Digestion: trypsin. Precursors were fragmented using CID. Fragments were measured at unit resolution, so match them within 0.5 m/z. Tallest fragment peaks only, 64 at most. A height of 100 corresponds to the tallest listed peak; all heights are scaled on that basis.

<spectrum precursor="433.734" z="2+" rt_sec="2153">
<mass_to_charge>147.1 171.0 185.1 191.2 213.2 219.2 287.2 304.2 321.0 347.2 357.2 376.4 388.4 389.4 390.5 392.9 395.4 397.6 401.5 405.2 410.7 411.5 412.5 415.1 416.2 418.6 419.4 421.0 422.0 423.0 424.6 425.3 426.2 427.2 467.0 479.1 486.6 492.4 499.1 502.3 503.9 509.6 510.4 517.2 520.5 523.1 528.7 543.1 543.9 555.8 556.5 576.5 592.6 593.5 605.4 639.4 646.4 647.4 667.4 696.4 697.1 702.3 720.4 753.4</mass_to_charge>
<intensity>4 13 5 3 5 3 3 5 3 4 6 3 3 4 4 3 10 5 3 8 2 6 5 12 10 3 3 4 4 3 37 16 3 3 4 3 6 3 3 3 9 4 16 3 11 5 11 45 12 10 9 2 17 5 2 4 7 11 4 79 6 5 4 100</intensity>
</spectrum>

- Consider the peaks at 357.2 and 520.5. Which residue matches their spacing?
  Observed 163.3, residue mass 163.1, matched to tyrosine (Y).

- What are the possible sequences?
  LGGEYTVK 99%

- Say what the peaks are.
  147.1  y1
347.2  y3
510.4  y4
639.4  y5
696.4  y6
753.4  y7
171.0  b2
357.2  b4
520.5  b5
720.4  b7
502.3  b5-H2O
702.3  b7-H2O
424.6  precursor-H2O++

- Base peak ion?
  The annotation at m/z 753.4 is y7, which stands for the last 7 residues (GGEYTVK), charge 1+.

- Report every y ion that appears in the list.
  y1, y3, y4, y5, y6 and y7.

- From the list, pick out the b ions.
  b2, b4, b5 and b7.